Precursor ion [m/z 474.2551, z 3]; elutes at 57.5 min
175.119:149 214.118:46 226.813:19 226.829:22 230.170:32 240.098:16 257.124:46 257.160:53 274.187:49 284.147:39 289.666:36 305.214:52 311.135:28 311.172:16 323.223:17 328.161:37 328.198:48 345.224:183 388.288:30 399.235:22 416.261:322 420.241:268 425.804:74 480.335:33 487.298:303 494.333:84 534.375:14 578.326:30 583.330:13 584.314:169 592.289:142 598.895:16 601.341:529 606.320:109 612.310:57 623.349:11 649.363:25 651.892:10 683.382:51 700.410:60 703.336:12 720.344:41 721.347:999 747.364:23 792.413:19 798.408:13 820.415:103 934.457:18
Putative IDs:
  (+304.21)-DWDVNAAAVR	0.99
Elemental formula: C56[13C]7H98N16[15N]2O19
Theoretical neutral mass: 1419.7431 Da
Peak assignments: 175.119 [y1]; 214.118 [int. VN]; 257.124 [int. NAA]; 257.160 [y2-NH3]; 274.187 [y2]; 305.214 [cleaved tag]; 328.161 [int. NAAA]; 328.198 [y3-NH3]; 345.224 [y3]; 399.235 [y4-NH3]; 416.261 [y4]; 420.241 [b1]; 487.298 [y5]; 578.326 [a2]; 584.314 [y6-NH3]; 601.341 [y6]; 606.320 [b2]; 683.382 [y7-NH3]; 700.410 [y7]; 703.336 [b3-H2O]; 721.347 [b3]; 798.408 [y8-NH3]; 820.415 [b4]; 934.457 [b5]

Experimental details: Enzymatic digestion was performed using trypsin. These spectra were measured on Orbitrap Fusion Lumos.